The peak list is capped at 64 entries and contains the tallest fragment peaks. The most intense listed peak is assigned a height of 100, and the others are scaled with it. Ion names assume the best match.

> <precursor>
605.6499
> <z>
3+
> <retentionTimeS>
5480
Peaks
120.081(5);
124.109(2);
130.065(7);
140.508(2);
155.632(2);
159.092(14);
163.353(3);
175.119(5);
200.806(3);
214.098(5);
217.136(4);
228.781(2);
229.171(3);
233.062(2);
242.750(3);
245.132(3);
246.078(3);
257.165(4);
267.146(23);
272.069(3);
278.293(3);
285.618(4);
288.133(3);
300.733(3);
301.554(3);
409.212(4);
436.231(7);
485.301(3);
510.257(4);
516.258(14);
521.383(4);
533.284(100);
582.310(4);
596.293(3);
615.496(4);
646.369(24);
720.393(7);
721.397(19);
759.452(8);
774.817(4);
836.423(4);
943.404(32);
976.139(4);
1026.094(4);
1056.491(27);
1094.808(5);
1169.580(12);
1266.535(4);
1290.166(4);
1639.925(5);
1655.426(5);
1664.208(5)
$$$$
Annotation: 175.12 -> y1; 436.23 -> y3; 533.28 -> y4; 267.15 -> y4^2; 646.37 -> y5; 759.45 -> y6; 245.13 -> b2; 943.40 -> b8; 1056.49 -> b9; 1169.58 -> b10; 516.26 -> y4-17; 217.14 -> a2; 120.08 -> F immonium
ID: MLIDHMSDILLPFNR
Confidence: confident, 99%
PTMs: none | Molecular formula: C81H131N21O22S2 | Theoretical neutral mass: 1813.9219 Da | Explained intensity: 61% | Order not fixed by the main ion series: M1-L2, I3-D8, F13-N14

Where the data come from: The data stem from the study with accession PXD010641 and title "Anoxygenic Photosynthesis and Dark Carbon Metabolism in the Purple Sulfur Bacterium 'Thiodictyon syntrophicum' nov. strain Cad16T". Organism of origin: Candidatus Thiodictyon syntrophicum str. Cad16. Protease used: trypsin. The spectra come from Q Exactive, and fragmentation was by HCD.